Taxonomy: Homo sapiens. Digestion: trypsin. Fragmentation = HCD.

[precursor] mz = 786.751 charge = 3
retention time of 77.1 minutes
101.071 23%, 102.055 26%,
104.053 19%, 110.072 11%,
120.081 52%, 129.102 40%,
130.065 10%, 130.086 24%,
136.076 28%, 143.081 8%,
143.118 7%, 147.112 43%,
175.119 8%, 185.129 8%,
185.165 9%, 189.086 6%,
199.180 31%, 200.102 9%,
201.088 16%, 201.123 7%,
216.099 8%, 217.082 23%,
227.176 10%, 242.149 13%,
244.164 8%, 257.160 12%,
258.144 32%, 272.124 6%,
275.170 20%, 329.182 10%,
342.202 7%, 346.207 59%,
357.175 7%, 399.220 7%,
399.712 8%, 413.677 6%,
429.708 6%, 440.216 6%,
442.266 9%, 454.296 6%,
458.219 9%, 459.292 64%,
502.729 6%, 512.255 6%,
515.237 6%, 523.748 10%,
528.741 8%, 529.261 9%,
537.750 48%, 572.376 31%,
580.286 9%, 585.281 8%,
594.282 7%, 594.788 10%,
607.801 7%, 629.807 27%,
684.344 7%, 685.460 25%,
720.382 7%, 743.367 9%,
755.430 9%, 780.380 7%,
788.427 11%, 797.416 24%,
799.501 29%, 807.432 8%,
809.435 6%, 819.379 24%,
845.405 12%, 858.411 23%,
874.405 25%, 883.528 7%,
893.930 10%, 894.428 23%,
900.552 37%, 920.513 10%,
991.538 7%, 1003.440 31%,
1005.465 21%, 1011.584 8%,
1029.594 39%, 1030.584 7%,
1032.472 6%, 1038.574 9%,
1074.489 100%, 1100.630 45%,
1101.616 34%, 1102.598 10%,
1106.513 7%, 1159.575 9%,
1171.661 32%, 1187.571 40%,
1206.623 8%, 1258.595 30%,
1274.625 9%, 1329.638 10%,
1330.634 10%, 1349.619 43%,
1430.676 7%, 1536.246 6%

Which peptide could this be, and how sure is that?
SELQREMEALAAETNLLLAQK (prob. 0.99)

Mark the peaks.
1074.489: b9
459.292: y4
346.207: y3
537.750: b9²⁺
1100.630: y10
147.112: y1
129.102: y1-H2O
1187.571: b10
1029.594: y9
900.552: y8
1171.661: y11
258.144: y2-NH3
199.180: int LL-CO
572.376: y5
1003.440: b8
1258.595: b11
799.501: y7
629.807: b11²⁺
102.055: imm. E
685.460: y6
874.405: b7
130.086: y1-NH3
217.082: b2
101.071: imm. Q
275.170: y2
104.053: imm. M
201.088: int EA
242.149: int LQ
257.160: y2-H2O
329.182: y3-NH3
1330.634: b12 M+1
893.930: b16²⁺
227.176: int LL
1329.638: b12
442.266: y4-NH3
1159.575: a10
743.367: b6
200.102: int AQ
458.219: b4
143.081: int AA
216.099: int TN
528.741: b9-H2O²⁺
1011.584: y9-H2O
585.281: b10-H2O²⁺
185.129: int AL
780.380: b14²⁺
883.528: y8-NH3
594.282: b10²⁺
189.086: a2
440.216: b4-H2O
272.124: int AAE

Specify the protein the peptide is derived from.
Tektin-4 (TEKT4, Q8WW24), residues 103 to 123.

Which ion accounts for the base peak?
m/z 1074.489 is identified as b9, representing the first 9 residues (SELQREMEA), charge 1+.